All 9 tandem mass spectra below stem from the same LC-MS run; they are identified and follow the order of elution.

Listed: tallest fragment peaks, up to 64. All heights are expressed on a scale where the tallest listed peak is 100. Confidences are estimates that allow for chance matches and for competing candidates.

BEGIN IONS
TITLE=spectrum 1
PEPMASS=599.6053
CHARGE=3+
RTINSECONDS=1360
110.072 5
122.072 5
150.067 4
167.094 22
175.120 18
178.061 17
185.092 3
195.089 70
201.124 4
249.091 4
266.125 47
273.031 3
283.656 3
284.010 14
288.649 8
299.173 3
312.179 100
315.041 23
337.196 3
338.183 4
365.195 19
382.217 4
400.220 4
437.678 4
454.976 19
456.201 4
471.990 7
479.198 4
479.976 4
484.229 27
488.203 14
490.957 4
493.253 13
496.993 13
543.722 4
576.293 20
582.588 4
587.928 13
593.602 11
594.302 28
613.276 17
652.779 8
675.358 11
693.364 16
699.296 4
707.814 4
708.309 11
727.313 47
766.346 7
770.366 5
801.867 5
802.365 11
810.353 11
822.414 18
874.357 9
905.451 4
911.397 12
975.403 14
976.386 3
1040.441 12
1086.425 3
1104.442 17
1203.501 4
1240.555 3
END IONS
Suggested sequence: GHAVQTVETM[Oxidation]NEGDHR
Match confidence: 99%
PTMs: oxidation on M10 | Monoisotopic mass: 1795.7908 Da | Precursor error: +1.8 ppm | Bonds covered: 13 of 15 | Organism: Homo sapiens
Peak assignments:
m/z 312.179: y2
m/z 195.089: b2
m/z 266.125: b3
m/z 727.313: y6
m/z 594.302: b6
m/z 484.229: y4
m/z 167.094: a2
m/z 576.293: b6-H2O
m/z 365.195: b4
m/z 175.120: y1
m/z 822.414: b8
m/z 613.276: y5
m/z 1104.442: y9
m/z 693.364: b7
m/z 488.203: y8²⁺
m/z 975.403: y8
m/z 493.253: b5
m/z 1040.441: y9-CH4SO
m/z 911.397: y8-CH4SO
m/z 810.353: y7-CH4SO
m/z 593.602: prec-H2O³⁺
m/z 675.358: b7-H2O
m/z 874.357: y7
m/z 652.779: y11²⁺
m/z 288.649: b6-H2O²⁺
m/z 766.346: y13²⁺
m/z 110.072: imm(H)
m/z 801.867: y14²⁺
m/z 456.201: y8-CH4SO²⁺
m/z 437.678: y7²⁺
m/z 338.183: b7-H2O²⁺
m/z 400.220: AVQT internal
m/z 1203.501: y10
m/z 201.124: TV internal
m/z 543.722: y9-H2O²⁺
m/z 707.814: y12-H2O²⁺
m/z 905.451: b9-H2O
m/z 479.198: y8-H2O²⁺
m/z 249.091: TM[Oxidation] internal
m/z 299.173: AVQ internal
m/z 1240.555: y11-CH4SO
m/z 1086.425: y9-H2O

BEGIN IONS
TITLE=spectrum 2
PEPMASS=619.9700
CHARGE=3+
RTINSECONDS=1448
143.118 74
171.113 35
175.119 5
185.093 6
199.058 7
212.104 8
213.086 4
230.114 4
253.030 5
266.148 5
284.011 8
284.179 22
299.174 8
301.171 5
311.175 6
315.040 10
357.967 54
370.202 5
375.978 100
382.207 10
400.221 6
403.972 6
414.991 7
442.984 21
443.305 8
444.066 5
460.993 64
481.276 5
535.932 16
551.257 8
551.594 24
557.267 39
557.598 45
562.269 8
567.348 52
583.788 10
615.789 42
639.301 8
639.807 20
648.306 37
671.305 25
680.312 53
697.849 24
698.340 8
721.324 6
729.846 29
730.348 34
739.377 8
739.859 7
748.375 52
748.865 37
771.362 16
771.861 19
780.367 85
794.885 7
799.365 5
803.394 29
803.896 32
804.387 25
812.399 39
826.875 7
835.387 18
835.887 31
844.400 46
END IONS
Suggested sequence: AVQTVETM[Oxidation]NEGDHRVR
Match confidence: 99%
PTMs: oxidation on M8 | Monoisotopic mass: 1856.8799 Da | Precursor error: +4.4 ppm | Bonds covered: 8 of 15 | Organism: Homo sapiens
Peak assignments:
m/z 780.367: y13²⁺
m/z 143.118: a2
m/z 680.312: y11²⁺
m/z 748.375: y13-CH4SO²⁺
m/z 567.348: y4
m/z 844.400: y14²⁺
m/z 615.789: y10²⁺
m/z 812.399: y14-CH4SO²⁺
m/z 171.113: b2
m/z 730.348: y12²⁺ M+1
m/z 835.887: y14-NH3²⁺
m/z 729.846: y12²⁺
m/z 671.305: y11-H2O²⁺
m/z 697.849: y12-CH4SO²⁺
m/z 284.179: y4²⁺
m/z 771.861: y13-NH3²⁺
m/z 835.387: y14-H2O²⁺
m/z 771.362: y13-H2O²⁺
m/z 382.207: b4-H2O
m/z 583.788: y10-CH4SO²⁺
m/z 212.104: QT-H2O internal
m/z 299.174: b3
m/z 400.221: b4
m/z 721.324: y12-NH3²⁺
m/z 175.119: y1
m/z 481.276: b5-H2O
m/z 370.202: y6²⁺
m/z 230.114: QT internal

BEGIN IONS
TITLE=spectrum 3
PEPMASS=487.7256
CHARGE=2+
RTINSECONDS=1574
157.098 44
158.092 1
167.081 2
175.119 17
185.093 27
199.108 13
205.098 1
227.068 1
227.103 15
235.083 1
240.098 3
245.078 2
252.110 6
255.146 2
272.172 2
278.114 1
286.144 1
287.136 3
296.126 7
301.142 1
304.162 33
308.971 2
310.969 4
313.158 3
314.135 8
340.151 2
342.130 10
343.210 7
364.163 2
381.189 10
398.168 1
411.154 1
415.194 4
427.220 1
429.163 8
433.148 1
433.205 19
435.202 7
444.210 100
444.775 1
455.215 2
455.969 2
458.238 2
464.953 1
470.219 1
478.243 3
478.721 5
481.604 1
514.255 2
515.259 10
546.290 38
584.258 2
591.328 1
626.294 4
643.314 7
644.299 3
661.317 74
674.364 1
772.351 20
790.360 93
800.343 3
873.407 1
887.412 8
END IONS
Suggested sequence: SPEDLEER
Match confidence: 99%
PTMs: none | Monoisotopic mass: 973.4353 Da | Precursor error: +1.4 ppm | Bonds covered: 7 of 7 | Organism: Homo sapiens
Peak assignments:
m/z 444.210: y7²⁺
m/z 790.360: y6
m/z 661.317: y5
m/z 157.098: a2
m/z 546.290: y4
m/z 304.162: y2
m/z 185.093: b2
m/z 772.351: y6-H2O
m/z 433.205: y3
m/z 175.119: y1
m/z 227.103: PE internal
m/z 199.108: PE-CO internal
m/z 342.130: PED internal
m/z 887.412: y7
m/z 314.135: b3
m/z 429.163: b4
m/z 435.202: y7-H2O²⁺
m/z 296.126: b3-H2O
m/z 478.721: prec-H2O²⁺
m/z 415.194: y3-H2O
m/z 287.136: y2-NH3
m/z 245.078: ED internal
m/z 584.258: PEDLE internal
m/z 455.215: PEDL internal
m/z 167.081: b2-H2O
m/z 411.154: b4-H2O
m/z 227.068: ED-H2O internal
m/z 158.092: y1-NH3
m/z 286.144: a3

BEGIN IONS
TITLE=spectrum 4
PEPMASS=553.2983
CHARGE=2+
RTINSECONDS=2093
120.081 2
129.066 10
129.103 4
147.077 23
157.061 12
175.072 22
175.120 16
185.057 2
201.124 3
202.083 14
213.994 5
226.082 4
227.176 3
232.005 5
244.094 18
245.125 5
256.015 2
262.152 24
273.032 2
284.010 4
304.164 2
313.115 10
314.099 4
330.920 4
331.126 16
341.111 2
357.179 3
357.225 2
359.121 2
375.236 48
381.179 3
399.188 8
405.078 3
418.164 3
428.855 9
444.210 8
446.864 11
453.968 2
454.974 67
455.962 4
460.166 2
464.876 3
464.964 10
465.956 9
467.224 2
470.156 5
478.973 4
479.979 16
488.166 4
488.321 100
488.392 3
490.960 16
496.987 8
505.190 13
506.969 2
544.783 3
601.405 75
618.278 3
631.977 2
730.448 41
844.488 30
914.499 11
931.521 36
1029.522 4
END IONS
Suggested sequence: SSSNEIILSR
Match confidence: 99%
PTMs: none | Monoisotopic mass: 1104.5775 Da | Precursor error: +4.1 ppm | Bonds covered: 8 of 9 | Organism: Homo sapiens
Peak assignments:
m/z 488.321: y4
m/z 601.405: y5
m/z 375.236: y3
m/z 730.448: y6
m/z 931.521: y8
m/z 844.488: y7
m/z 262.152: y2
m/z 147.077: a2
m/z 175.072: b2
m/z 244.094: b3-H2O
m/z 175.120: y1
m/z 331.126: SNE internal
m/z 202.083: SN internal
m/z 505.190: b5
m/z 157.061: b2-H2O
m/z 914.499: y8-NH3
m/z 313.115: SNE-H2O internal
m/z 444.210: SNEI internal
m/z 245.125: y2-NH3
m/z 488.166: b5-NH3
m/z 544.783: prec-NH3²⁺
m/z 227.176: II internal
m/z 618.278: b6
m/z 201.124: LS internal
m/z 357.179: NEI internal
m/z 359.121: b4-NH3
m/z 357.225: y3-H2O

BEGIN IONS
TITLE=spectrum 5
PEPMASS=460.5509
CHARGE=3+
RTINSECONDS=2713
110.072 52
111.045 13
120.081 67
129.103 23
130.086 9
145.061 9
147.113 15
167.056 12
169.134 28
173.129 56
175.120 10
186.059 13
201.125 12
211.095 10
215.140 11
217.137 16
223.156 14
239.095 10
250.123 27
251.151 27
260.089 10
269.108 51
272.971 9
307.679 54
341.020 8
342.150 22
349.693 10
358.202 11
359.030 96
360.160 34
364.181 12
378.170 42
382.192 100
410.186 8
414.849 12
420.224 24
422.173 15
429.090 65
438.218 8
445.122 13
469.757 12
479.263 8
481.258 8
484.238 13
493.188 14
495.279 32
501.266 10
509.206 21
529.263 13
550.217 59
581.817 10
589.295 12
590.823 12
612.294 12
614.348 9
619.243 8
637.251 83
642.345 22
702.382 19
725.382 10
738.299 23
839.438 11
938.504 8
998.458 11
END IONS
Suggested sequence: LMHLFTSGDC[Carbamidomethyl]KA
Match confidence: 90%
PTMs: carbamidomethylation on C10 | Monoisotopic mass: 1378.6373 Da | Precursor error: -4.7 ppm | Bonds covered: 4 of 11 | Organism: Homo sapiens
Peak assignments:
m/z 382.192: b3
m/z 637.251: y6
m/z 120.081: imm(F)
m/z 110.072: imm(H)
m/z 495.279: b4
m/z 738.299: y7
m/z 642.345: b5
m/z 217.137: a2
m/z 529.263: MHLF internal
m/z 201.125: y2-NH3
m/z 364.181: b3-H2O
m/z 998.458: y9
m/z 725.382: b6-H2O
m/z 260.089: SGD internal
m/z 614.348: a5
m/z 619.243: y6-H2O

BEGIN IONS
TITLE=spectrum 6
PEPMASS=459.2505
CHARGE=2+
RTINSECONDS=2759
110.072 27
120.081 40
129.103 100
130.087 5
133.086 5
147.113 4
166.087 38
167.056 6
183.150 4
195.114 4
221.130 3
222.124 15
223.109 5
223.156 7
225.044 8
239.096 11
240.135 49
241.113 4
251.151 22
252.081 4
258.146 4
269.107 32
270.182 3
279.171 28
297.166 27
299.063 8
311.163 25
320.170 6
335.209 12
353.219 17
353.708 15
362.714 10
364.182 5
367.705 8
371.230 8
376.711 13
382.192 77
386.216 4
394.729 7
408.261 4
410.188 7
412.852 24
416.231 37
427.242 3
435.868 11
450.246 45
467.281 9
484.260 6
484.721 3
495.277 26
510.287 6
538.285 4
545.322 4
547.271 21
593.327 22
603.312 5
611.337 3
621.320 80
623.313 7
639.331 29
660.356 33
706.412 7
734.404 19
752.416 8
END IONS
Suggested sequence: EKLMHLF
Match confidence: 99%
PTMs: none | Monoisotopic mass: 916.4841 Da | Precursor error: +2.6 ppm | Bonds covered: 6 of 6 | Organism: Homo sapiens
Peak assignments:
m/z 621.320: b5-H2O
m/z 382.192: LMH internal
m/z 240.135: b2-H2O
m/z 450.246: prec-H2O²⁺
m/z 120.081: imm(F)
m/z 166.087: y1
m/z 416.231: y3
m/z 660.356: y5
m/z 269.107: MH internal
m/z 639.331: b5
m/z 279.171: y2
m/z 110.072: imm(H)
m/z 495.277: LMHL internal
m/z 311.163: b5-H2O²⁺
m/z 251.151: HL internal
m/z 547.271: y4
m/z 734.404: b6-H2O
m/z 353.219: b3-H2O
m/z 376.711: b6²⁺
m/z 371.230: b3
m/z 367.705: b6-H2O²⁺
m/z 752.416: b6
m/z 223.156: HL-CO internal
m/z 394.729: y6²⁺
m/z 484.260: b4-H2O
m/z 510.287: KLMH internal
m/z 320.170: b5²⁺
m/z 258.146: b2
m/z 241.113: MH-CO internal
m/z 386.216: y6-NH3²⁺
m/z 611.337: a5

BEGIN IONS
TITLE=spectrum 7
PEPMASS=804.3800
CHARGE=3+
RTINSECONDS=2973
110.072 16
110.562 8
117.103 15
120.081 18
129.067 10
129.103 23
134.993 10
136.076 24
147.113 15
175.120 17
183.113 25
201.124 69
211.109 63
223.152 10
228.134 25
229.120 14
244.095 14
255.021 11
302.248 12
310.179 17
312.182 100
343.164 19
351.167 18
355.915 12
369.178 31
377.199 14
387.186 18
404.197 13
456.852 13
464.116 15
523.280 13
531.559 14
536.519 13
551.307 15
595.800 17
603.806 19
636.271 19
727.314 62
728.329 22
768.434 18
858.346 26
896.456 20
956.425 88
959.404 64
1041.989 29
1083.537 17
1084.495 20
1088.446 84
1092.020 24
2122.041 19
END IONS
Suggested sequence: [Acetyl]-SVTGIMGHAVQTVETMNEGDHR
Match confidence: 90%
PTMs: acetylation on the N-terminus | Monoisotopic mass: 2410.1005 Da | Precursor error: +7.3 ppm | Bonds covered: 9 of 21 | Organism: Homo sapiens
Peak assignments:
m/z 312.182: y2
m/z 956.425: y17²⁺
m/z 1088.446: y9
m/z 201.124: a2
m/z 959.404: y8
m/z 211.109: b2-H2O
m/z 727.314: y6
m/z 369.178: b4-H2O
m/z 858.346: y7
m/z 228.134: VQ internal
m/z 1092.020: y20²⁺
m/z 603.806: b12-H2O²⁺
m/z 636.271: y11-NH3²⁺
m/z 387.186: b4
m/z 175.120: y1
m/z 110.072: imm(H)
m/z 244.095: NE internal
m/z 229.120: b2
m/z 404.197: b8-H2O²⁺

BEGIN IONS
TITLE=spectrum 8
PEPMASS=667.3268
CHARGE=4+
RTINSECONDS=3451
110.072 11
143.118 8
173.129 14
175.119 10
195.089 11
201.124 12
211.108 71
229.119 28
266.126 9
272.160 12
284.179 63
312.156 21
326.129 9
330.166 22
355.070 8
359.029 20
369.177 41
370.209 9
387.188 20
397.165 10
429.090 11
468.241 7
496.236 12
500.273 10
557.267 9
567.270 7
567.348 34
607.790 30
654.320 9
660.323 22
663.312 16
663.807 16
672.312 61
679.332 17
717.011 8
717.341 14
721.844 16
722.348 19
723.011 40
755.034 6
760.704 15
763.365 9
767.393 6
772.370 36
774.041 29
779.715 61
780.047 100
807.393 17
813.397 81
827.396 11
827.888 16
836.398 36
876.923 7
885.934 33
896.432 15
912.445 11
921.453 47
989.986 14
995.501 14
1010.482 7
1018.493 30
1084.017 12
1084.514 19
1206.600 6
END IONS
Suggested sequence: [Acetyl]-SVTGIMGHAVQTVETMNEGDHRVR
Match confidence: 99%
PTMs: acetylation on the N-terminus | Monoisotopic mass: 2665.2701 Da | Precursor error: +3.0 ppm | Bonds covered: 16 of 23 | Organism: Homo sapiens
Peak assignments:
m/z 780.047: y21³⁺ M+1
m/z 813.397: y22³⁺
m/z 211.108: b2-H2O
m/z 284.179: y4²⁺
m/z 672.312: y11²⁺
m/z 779.715: y21³⁺
m/z 921.453: y16²⁺
m/z 369.177: b4-H2O
m/z 723.011: y19³⁺
m/z 772.370: y13²⁺
m/z 836.398: y14²⁺
m/z 567.348: y4
m/z 885.934: y15²⁺
m/z 607.790: y10²⁺
m/z 1018.493: y18²⁺
m/z 229.119: b2
m/z 330.166: b3
m/z 660.323: y17³⁺
m/z 312.156: b3-H2O
m/z 387.188: b4
m/z 722.348: y12²⁺ M+1
m/z 1084.514: y19²⁺ M+1
m/z 679.332: y18³⁺
m/z 721.844: y12²⁺
m/z 663.312: y11-H2O²⁺
m/z 827.888: y14-NH3²⁺
m/z 896.432: b9
m/z 760.704: y20³⁺
m/z 989.986: y17²⁺
m/z 995.501: b10
m/z 1084.017: y19²⁺
m/z 272.160: TGI internal
m/z 201.124: a2
m/z 110.072: imm(H)
m/z 195.089: GH internal
m/z 912.445: y16-H2O²⁺
m/z 827.396: y14-H2O²⁺
m/z 175.119: y1
m/z 500.273: b5
m/z 397.165: MGHA internal
m/z 266.126: GHA internal
m/z 326.129: MGH internal
m/z 763.365: y13-H2O²⁺
m/z 557.267: y9²⁺
m/z 876.923: y15-H2O²⁺
m/z 1206.600: b12-H2O

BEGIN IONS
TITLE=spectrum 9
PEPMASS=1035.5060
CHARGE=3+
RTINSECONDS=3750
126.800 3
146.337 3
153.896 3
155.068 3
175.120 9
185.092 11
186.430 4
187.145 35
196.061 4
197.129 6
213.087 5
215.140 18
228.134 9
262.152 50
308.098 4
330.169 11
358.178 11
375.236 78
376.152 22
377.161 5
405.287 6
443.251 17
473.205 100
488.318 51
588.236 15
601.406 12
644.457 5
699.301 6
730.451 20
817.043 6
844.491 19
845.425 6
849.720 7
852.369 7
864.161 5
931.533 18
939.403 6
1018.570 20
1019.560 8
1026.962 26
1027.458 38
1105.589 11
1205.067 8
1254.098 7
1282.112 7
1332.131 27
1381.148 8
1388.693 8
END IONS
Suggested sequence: [Carbamyl]-LC[Carbamidomethyl]VAGVLTIDPPYGPENC[Carbamidomethyl]SSSNEIILSR
Match confidence: 90%
PTMs: carbamylation on the N-terminus, carbamidomethylation on C2 and carbamidomethylation on C18 | Monoisotopic mass: 3103.4954 Da | Precursor error: +0.2 ppm | Bonds covered: 9 of 27 | Organism: Homo sapiens
Peak assignments:
m/z 473.205: DPPY internal
m/z 375.236: y3
m/z 488.318: y4
m/z 262.152: y2
m/z 730.451: y6
m/z 844.491: y7
m/z 931.533: y8
m/z 443.251: LTID internal
m/z 601.406: y5
m/z 1105.589: y10
m/z 330.169: TID internal
m/z 358.178: PPY internal
m/z 175.120: y1
m/z 228.134: VAG internal

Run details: Organism(s): Homo sapiens. For these spectra the fragmentation method was HCD.